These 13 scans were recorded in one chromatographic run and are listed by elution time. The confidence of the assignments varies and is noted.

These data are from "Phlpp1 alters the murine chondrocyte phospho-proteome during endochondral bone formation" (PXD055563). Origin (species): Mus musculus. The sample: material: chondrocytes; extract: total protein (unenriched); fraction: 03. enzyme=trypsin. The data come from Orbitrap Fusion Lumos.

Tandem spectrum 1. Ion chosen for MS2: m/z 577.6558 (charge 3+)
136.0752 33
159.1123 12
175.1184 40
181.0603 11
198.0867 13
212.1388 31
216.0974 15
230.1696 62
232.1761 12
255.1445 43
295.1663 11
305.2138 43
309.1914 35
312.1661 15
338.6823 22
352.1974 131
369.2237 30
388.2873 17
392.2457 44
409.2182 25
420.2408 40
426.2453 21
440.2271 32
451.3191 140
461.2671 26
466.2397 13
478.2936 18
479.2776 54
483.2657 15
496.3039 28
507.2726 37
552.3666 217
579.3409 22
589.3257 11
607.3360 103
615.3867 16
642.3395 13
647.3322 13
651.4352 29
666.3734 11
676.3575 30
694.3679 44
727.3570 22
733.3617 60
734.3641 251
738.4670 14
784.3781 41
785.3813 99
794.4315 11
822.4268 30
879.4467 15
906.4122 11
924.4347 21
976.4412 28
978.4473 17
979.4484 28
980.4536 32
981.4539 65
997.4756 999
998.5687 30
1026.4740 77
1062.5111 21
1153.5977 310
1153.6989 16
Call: [TMTpro]-SSQSQGGGSVTK[TMTpro]
Confidence: 99%
Runners-up: none
Fragment ions: 451.3191 -> y1 +K[TMTpro], 552.3666 -> y2 +T, 651.4352 -> y3 +V, 738.4670 -> y4 +S, 392.2457 -> b1 +[TMTpro]-S, 479.2776 -> b2 +S, 607.3360 -> b3 +Q, 694.3679 -> b4 +S, 822.4268 -> b5 +Q, 879.4467 -> b6 +G, 461.2671 -> b2-18, 589.3257 -> b3-18, 676.3575 -> b4-18, 1062.5111 -> b9-18, 579.3409 -> a3, 666.3734 -> a4, 794.4315 -> a5, 305.2138 -> whole tag

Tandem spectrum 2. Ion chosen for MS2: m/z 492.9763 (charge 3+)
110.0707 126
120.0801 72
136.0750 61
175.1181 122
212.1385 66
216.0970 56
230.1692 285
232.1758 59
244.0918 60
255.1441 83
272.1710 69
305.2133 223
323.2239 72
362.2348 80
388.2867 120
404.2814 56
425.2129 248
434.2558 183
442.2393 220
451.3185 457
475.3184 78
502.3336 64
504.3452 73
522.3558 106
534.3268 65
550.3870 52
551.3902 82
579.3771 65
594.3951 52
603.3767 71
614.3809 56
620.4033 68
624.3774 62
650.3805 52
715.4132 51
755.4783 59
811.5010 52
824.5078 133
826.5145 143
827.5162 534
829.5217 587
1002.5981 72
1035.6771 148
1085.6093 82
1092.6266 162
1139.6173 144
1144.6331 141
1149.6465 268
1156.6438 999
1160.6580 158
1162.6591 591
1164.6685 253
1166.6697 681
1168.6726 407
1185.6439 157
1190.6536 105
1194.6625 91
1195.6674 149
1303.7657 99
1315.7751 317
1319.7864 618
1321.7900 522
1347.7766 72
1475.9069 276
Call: [TMTpro]-GIAGK[TMTpro]P[Oxidation]GPR
Confidence: 40%
Runners-up: none
Fragment ions: 175.1181 -> y1 +R, 272.1710 -> y2 +P, 442.2393 -> y4 +P[Oxidation]G, 1002.5981 -> y7 +AGK[TMTpro], 362.2348 -> b1 +[TMTpro]-G, 475.3184 -> b2 +I, 603.3767 -> b4 +AG, 1035.6771 -> b5 +K[TMTpro], 255.1441 -> y2-17, 425.2129 -> y4-17, 305.2133 -> whole tag

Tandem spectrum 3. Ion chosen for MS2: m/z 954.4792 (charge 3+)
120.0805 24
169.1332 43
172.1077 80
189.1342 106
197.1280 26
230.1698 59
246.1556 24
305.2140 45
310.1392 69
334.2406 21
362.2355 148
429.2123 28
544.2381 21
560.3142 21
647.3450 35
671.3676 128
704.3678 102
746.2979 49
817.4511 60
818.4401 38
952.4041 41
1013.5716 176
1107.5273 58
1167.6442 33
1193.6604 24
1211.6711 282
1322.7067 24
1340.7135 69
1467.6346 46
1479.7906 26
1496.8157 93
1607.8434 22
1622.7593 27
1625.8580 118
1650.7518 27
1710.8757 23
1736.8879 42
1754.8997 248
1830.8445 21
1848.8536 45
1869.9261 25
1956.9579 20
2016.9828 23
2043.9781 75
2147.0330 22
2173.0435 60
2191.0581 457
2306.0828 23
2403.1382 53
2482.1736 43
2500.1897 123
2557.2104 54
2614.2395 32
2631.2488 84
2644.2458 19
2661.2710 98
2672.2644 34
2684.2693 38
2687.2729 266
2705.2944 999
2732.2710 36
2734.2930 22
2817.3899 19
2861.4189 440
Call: [TMTpro]-GPPDFSSDEEREPTPVLGSGASVGR[Methyl]
Confidence: 90%
Runners-up: none
Fragment ions: 189.1342 -> y1 +R[Methyl], 246.1556 -> y2 +G, 560.3142 -> y6, 647.3450 -> y7 +S, 704.3678 -> y8 +G, 817.4511 -> y9 +L, 1013.5716 -> y11 +PV, 1211.6711 -> y13 +PT, 1340.7135 -> y14 +E, 1496.8157 -> y15 +R, 1625.8580 -> y16 +E, 1754.8997 -> y17 +E, 1869.9261 -> y18 +D, 1956.9579 -> y19 +S, 2043.9781 -> y20 +S, 2191.0581 -> y21 +F, 2306.0828 -> y22 +D, 2403.1382 -> y23 +P, 2500.1897 -> y24 +P, 362.2355 -> b1 +[TMTpro]-G, 671.3676 -> b4 +PPD, 818.4401 -> b5 +F, 1107.5273 -> b8 +SSD, 1650.7518 -> b12, 1848.8536 -> b14 +PT, 172.1077 -> y1-17, 1193.6604 -> y13-18, 1322.7067 -> y14-18, 1479.7906 -> y15-17, 1607.8434 -> y16-18, 1736.8879 -> y17-18, 2173.0435 -> y21-18, 2482.1736 -> y24-18, 1830.8445 -> b14-18, 334.2406 -> a1, 1622.7593 -> a12, 2861.4189 -> prec, 169.1332 -> PV-28 internal, 197.1280 -> PV internal, 310.1392 -> PPD internal, 544.2381 -> EERE internal, 120.0805 -> immonium F, 305.2140 -> whole tag

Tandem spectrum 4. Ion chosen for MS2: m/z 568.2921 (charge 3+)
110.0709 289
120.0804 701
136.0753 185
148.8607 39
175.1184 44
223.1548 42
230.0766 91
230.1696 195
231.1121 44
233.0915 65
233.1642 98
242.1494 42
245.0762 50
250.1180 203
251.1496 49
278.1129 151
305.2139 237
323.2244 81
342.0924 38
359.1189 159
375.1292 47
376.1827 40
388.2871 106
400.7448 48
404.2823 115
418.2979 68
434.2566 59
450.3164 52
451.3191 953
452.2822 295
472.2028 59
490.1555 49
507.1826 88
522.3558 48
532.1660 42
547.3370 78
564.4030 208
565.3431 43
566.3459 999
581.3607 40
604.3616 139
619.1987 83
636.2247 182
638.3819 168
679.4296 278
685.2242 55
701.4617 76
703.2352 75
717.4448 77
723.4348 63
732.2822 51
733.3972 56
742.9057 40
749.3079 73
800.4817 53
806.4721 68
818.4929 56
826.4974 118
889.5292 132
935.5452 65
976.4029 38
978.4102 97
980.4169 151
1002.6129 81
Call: NYNDELQFLDK[TMTpro]
Confidence: 99%
Runners-up: none
Fragment ions: 451.3191 -> y1 +K[TMTpro], 566.3459 -> y2 +D, 679.4296 -> y3 +L, 826.4974 -> y4 +F, 278.1129 -> b2 +NY, 507.1826 -> b4 +ND, 636.2247 -> b5 +E, 749.3079 -> b6 +L, 375.1292 -> b3-17, 490.1555 -> b4-17, 619.1987 -> b5-17, 732.2822 -> b6-17, 250.1180 -> a2, 230.0766 -> ND internal, 242.1494 -> LQ internal, 245.0762 -> DE internal, 359.1189 -> NDE internal, 376.1827 -> FLD internal, 472.2028 -> NDEL internal, 120.0804 -> immonium F, 136.0753 -> immonium Y, 305.2139 -> whole tag

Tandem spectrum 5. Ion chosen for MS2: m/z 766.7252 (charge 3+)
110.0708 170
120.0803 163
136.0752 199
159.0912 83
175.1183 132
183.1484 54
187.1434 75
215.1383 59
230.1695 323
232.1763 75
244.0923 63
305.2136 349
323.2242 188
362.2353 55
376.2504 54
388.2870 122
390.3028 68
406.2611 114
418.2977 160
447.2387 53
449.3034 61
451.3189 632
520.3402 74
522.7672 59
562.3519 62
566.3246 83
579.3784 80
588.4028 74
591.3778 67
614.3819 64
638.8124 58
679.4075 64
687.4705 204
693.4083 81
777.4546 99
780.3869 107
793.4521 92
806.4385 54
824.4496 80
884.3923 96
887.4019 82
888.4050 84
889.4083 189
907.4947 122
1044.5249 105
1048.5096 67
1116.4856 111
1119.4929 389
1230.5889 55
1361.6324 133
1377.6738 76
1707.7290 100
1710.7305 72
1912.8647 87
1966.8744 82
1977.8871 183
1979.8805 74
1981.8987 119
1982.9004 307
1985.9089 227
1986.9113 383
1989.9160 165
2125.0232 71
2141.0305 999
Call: no confident match

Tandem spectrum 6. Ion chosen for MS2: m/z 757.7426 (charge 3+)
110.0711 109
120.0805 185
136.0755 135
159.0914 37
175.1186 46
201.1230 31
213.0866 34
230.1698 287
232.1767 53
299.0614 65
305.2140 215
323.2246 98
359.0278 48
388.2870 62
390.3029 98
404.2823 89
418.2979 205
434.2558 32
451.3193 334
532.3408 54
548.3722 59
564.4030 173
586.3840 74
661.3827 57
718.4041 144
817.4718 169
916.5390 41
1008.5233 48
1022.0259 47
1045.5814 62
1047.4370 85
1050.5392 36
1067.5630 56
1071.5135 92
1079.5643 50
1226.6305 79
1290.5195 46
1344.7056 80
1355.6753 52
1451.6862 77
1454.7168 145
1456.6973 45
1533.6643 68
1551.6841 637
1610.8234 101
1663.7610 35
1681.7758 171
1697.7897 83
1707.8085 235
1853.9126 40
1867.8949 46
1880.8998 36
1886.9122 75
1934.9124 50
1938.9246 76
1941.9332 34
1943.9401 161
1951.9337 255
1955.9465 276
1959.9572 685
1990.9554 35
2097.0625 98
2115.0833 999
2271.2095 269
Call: [TMTpro]-LNEGVVEFASYGDLK[TMTpro] plus a sodium ion in place of a proton (+21.982 Da), site not determined
Confidence: 90%
Runners-up: none
Fragment ions: 451.3193 -> y1 +K[TMTpro], 564.4030 -> y2 +L, 1008.5233 -> y6, 1079.5643 -> y7 +A, 1226.6305 -> y8 +F, 1355.6753 -> y9 +E, 1610.8234 -> y12 +GVV, 1853.9126 -> y14 +NE, 418.2979 -> b1 +[TMTpro]-L, 532.3408 -> b2 +N, 661.3827 -> b3 +E, 718.4041 -> b4 +G, 817.4718 -> b5 +V, 916.5390 -> b6 +V, 1045.5814 -> b7 +E, 1707.8085 -> b13, 390.3029 -> a1, 2271.2095 -> prec, 120.0805 -> immonium F, 136.0755 -> immonium Y, 305.2140 -> whole tag

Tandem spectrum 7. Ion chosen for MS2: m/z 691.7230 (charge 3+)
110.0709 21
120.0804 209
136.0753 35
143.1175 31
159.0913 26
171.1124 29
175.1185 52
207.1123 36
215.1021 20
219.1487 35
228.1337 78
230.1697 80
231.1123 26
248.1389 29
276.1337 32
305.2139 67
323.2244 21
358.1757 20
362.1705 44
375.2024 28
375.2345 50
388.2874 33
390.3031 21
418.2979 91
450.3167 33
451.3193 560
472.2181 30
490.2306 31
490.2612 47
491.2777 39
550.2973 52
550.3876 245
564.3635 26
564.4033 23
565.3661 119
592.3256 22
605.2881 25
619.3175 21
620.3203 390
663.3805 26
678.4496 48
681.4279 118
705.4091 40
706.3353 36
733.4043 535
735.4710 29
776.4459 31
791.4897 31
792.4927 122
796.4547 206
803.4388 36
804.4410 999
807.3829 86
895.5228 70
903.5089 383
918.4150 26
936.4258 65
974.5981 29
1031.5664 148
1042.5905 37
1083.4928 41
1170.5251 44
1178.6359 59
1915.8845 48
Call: [TMTpro]-GEEIAVQFVDMVK[TMTpro]
Confidence: 99%
Runners-up: none
Fragment ions: 451.3193 -> y1 +K[TMTpro], 550.3876 -> y2 +V, 681.4279 -> y3 +M, 796.4547 -> y4 +D, 895.5228 -> y5 +V, 1042.5905 -> y6 +F, 491.2777 -> b2 +[TMTpro]-GE, 620.3203 -> b3 +E, 733.4043 -> b4 +I, 804.4410 -> b5 +A, 903.5089 -> b6 +V, 1031.5664 -> b7 +Q, 1178.6359 -> b8 +F, 592.3256 -> a3, 705.4091 -> a4, 776.4459 -> a5, 143.1175 -> AV-28 internal, 171.1124 -> AV internal, 215.1021 -> VD internal, 228.1337 -> VQ internal, 248.1389 -> QF-28 internal, 276.1337 -> QF internal, 362.1705 -> FVD internal, 375.2024 -> VQF internal, 490.2306 -> QFVD internal, 120.0804 -> immonium F, 305.2139 -> whole tag

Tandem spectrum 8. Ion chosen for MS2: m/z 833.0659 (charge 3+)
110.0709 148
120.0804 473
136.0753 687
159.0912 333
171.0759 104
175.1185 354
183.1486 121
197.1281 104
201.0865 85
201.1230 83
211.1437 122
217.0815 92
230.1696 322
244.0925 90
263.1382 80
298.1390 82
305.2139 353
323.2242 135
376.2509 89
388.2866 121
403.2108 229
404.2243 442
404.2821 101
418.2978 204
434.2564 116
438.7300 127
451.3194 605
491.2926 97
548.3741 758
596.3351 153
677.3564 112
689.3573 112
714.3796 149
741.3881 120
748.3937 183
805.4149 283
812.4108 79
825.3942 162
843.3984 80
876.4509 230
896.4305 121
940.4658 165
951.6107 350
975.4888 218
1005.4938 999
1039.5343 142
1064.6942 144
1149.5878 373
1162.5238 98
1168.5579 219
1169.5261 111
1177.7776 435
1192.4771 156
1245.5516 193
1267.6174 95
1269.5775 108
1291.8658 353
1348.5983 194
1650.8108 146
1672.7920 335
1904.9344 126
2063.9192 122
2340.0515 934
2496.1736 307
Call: [TMTpro]-EFEDAFPADFIAEGIDQTR with a sodium ion in place of a proton (+21.982 Da); the site is not settled
Confidence: 40%
Runners-up: none
Fragment ions: 175.1185 -> y1 +R, 404.2243 -> y3 +QT, 689.3573 -> y6 +GID, 1149.5878 -> y10, 1672.7920 -> y15, 2063.9192 -> y18 +FED, 434.2564 -> b1 +[TMTpro]-E, 825.3942 -> b4 +FED, 896.4305 -> b5 +A, 1348.5983 -> b9, 1269.5775 -> y11-17, 120.0804 -> immonium F, 305.2139 -> whole tag

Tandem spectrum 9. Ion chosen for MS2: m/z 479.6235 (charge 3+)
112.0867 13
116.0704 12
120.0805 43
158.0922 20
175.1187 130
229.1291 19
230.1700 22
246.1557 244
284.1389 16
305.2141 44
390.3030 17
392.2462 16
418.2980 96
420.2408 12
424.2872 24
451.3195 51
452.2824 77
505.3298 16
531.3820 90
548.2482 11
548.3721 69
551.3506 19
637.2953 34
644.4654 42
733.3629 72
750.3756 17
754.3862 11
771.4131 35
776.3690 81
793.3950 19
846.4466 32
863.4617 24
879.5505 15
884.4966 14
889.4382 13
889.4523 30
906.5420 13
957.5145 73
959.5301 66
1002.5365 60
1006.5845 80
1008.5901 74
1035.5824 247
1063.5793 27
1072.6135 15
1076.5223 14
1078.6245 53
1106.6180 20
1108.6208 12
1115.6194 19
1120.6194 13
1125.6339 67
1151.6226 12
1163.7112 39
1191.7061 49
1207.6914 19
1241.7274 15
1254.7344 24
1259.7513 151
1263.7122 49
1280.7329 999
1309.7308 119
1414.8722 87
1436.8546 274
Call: [TMTpro]-LLLPWLEAR + a sodium ion in place of a proton (+21.982 Da) (site open)
Confidence: 90%
Runners-up: none
Fragment ions: 175.1187 -> y1 +R, 246.1557 -> y2 +A, 793.3950 -> y6, 418.2980 -> b1 +[TMTpro]-L, 531.3820 -> b2 +L, 644.4654 -> b3 +L, 1191.7061 -> b7, 158.0922 -> y1-17, 229.1291 -> y2-17, 776.3690 -> y6-17, 889.4523 -> y7-17, 1002.5365 -> y8-17, 390.3030 -> a1, 1163.7112 -> a7, 1436.8546 -> prec, 548.2482 -> PWLE[Cation:Na] internal, 112.0867 -> immonium R-17, 305.2141 -> whole tag

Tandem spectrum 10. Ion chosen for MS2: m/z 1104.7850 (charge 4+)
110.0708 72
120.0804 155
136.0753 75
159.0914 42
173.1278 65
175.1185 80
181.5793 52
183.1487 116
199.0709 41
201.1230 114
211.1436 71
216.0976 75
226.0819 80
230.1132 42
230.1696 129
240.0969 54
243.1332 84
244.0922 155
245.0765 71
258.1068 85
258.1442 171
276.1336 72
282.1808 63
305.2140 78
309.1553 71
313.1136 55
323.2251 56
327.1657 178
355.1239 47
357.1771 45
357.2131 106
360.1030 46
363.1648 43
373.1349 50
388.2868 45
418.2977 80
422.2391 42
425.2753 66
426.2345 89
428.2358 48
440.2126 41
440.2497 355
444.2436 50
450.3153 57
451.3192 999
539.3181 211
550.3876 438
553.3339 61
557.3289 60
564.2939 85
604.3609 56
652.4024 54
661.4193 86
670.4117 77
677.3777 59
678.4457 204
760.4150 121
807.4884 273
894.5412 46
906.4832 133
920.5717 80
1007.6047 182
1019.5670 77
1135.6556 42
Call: SGLVSIIIGAEDEDFENELEANSEDQNSQFQSLEQVK[TMTpro]
Confidence: 90%
Runners-up: none
Fragment ions: 451.3192 -> y1 +K[TMTpro], 550.3876 -> y2 +V, 678.4457 -> y3 +Q, 807.4884 -> y4 +E, 920.5717 -> y5 +L, 1007.6047 -> y6 +S, 1135.6556 -> y7 +Q, 258.1442 -> b3 +SGL, 357.2131 -> b4 +V, 444.2436 -> b5 +S, 557.3289 -> b6 +I, 670.4117 -> b7 +I, 661.4193 -> y3-17, 426.2345 -> b5-18, 539.3181 -> b6-18, 652.4024 -> b7-18, 173.1278 -> SI-28 internal, 201.1230 -> SI internal, 216.0976 -> SQ internal, 226.0819 -> EN-18 internal, 230.1132 -> EQ-28 internal, 240.0969 -> EQ-18 internal, 243.1332 -> EL internal, 244.0922 -> EN internal, 245.0765 -> ED internal, 258.1068 -> EQ internal, 276.1336 -> QF internal, 355.1239 -> ENE-18 internal, 357.1771 -> NEL internal, 360.1030 -> DED internal, 363.1648 -> SQF internal, 373.1349 -> ENE internal, 120.0804 -> immonium F, 305.2140 -> whole tag

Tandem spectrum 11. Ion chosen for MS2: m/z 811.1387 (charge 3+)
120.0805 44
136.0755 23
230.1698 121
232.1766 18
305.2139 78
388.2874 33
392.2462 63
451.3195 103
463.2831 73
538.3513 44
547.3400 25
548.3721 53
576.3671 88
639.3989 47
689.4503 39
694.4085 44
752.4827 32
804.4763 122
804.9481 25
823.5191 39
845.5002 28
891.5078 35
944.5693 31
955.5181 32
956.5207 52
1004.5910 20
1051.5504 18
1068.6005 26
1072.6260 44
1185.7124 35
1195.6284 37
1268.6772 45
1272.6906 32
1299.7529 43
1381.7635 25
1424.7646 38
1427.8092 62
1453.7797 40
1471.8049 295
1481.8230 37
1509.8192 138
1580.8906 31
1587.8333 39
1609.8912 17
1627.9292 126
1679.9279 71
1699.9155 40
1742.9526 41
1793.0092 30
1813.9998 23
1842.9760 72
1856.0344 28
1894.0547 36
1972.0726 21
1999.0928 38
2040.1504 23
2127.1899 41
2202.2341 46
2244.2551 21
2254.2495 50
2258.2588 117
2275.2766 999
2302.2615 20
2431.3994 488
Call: no reliable match

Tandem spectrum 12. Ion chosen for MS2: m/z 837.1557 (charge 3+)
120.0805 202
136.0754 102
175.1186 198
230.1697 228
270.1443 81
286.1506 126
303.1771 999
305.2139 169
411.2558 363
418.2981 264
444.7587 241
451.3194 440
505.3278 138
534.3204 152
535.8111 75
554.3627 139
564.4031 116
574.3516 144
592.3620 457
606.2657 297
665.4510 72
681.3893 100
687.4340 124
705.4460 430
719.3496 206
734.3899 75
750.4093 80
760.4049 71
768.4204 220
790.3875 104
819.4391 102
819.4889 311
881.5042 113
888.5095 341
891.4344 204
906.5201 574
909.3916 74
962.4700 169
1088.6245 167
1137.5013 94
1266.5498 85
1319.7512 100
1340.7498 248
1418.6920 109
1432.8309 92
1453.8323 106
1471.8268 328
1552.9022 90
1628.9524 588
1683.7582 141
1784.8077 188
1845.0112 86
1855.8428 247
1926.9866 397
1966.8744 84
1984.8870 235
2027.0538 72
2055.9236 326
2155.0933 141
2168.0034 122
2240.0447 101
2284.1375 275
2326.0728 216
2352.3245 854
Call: no peptide assigned

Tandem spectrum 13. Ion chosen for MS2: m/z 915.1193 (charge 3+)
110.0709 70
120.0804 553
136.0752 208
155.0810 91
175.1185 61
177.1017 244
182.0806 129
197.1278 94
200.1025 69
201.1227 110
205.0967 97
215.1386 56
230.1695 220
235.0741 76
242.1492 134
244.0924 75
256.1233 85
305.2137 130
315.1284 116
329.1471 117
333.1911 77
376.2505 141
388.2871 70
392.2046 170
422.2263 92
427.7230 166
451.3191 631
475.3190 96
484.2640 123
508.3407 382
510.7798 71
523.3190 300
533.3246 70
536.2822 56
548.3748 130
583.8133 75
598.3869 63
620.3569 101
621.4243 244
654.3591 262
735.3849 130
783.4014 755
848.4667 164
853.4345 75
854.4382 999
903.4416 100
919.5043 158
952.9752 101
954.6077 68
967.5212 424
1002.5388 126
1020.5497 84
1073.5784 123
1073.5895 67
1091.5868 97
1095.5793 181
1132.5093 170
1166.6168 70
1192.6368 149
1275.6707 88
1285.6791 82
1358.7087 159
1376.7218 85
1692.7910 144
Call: [TMTpro]-AFMEALQAGADISM[Oxidation]IGQFGVGFY
Confidence: 90%
Runners-up: none
Fragment ions: 182.0806 -> y1 +Y, 329.1471 -> y2 +F, 376.2505 -> b1 +[TMTpro]-A, 523.3190 -> b2 +F, 654.3591 -> b3 +M, 783.4014 -> b4 +E, 854.4382 -> b5 +A, 967.5212 -> b6 +L, 1095.5793 -> b7 +Q, 1166.6168 -> b8 +A, 200.1025 -> AGA internal, 244.0924 -> GAD internal, 315.1284 -> AGAD internal, 120.0804 -> immonium F, 136.0752 -> immonium Y, 305.2137 -> whole tag